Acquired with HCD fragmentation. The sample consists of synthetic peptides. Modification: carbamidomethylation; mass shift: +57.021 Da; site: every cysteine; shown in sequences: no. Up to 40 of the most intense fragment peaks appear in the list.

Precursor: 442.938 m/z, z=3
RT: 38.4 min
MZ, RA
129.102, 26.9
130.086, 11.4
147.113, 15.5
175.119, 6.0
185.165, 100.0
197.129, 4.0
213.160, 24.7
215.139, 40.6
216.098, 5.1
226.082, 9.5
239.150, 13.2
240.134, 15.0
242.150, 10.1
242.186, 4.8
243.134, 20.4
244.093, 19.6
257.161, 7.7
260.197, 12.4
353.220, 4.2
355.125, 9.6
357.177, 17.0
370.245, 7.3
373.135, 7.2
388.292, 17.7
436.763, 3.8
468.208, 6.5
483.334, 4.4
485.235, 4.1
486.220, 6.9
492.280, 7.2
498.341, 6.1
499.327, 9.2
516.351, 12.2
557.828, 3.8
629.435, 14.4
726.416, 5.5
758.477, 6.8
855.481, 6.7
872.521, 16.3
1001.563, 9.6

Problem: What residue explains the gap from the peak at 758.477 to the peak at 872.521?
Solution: Observed difference: 114.044. Matching residue: asparagine (N). Residue mass: 114.043.

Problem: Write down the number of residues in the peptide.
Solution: 11 amino acid residues.

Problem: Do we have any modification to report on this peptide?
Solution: Nope.

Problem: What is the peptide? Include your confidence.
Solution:
  LVLENELQKLK - 0.99

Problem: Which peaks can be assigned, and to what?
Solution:
y1-H2O: 129.102
y1-NH3: 130.086
y1: 147.113
a2: 185.165
b2: 213.160
LE-CO internal: 215.139
EN-CO internal: 216.098
EN-H2O internal: 226.082
LQ internal: 242.150
y2-H2O: 242.186
LE internal: 243.134
EN internal: 244.093
QK internal: 257.161
y2: 260.197
ENE-H2O internal: 355.125
LEN internal: 357.177
LQK internal: 370.245
ENE internal: 373.135
y3: 388.292
y7^2+: 436.763
NELQ internal: 485.235
LENE internal: 486.220
y8-H2O^2+: 492.280
y4-H2O: 498.341
y4-NH3: 499.327
y4: 516.351
y9^2+: 557.828
y5: 629.435
y6: 758.477
y7: 872.521
y8: 1001.563